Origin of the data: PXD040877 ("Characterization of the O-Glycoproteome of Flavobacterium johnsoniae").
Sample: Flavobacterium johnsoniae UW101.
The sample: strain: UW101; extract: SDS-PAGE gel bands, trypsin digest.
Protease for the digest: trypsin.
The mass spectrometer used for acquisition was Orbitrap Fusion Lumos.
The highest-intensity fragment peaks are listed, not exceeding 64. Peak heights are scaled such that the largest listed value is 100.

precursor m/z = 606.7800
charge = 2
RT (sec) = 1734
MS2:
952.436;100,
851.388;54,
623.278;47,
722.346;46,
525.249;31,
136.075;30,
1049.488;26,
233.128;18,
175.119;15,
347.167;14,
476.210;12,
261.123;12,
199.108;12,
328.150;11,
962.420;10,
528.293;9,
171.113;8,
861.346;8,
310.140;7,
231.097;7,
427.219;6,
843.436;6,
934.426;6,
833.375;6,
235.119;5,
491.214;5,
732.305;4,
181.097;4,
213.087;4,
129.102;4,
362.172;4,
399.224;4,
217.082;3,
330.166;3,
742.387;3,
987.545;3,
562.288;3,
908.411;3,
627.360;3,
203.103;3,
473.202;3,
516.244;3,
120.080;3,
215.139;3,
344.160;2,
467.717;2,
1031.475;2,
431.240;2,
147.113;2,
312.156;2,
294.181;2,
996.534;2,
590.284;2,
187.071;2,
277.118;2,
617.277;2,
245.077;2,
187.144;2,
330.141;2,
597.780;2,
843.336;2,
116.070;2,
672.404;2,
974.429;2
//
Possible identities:
1. YPTEVFEGDR (prob. 99%)
Modified residues: none | Elemental formula: C54H77N13O19 | Intensity explained: 85% | Bond coverage: 8 of 9 | Order not fixed by the main ion series: G8-D9
Labelled peaks:
175.119: y1
347.167: y3
476.210: y4
623.278: y5
722.346: y6
851.388: y7
952.436: y8
1049.488: y9
525.249: y9(2+)
261.123: b2
362.172: b3
491.214: b4
590.284: b5
330.141: y3-NH3
833.375: y7-H2O
934.426: y8-H2O
467.717: y8-H2O(2+)
1031.475: y9-H2O
516.244: y9-H2O(2+)
344.160: b3-H2O
473.202: b4-H2O
233.128: a2
562.288: a5
597.780: precursor-H2O(2+)
171.113: int. PT-CO
181.097: int. PT-H2O
187.071: int. EG
199.108: int. PT
203.103: int. TE-CO
213.087: int. TE-H2O
231.097: int. TE
277.118: int. FE
310.140: int. PTE-H2O
312.156: int. TEV-H2O
328.150: int. PTE
330.166: int. TEV
427.219: int. PTEV
120.080: immonium F
136.075: immonium Y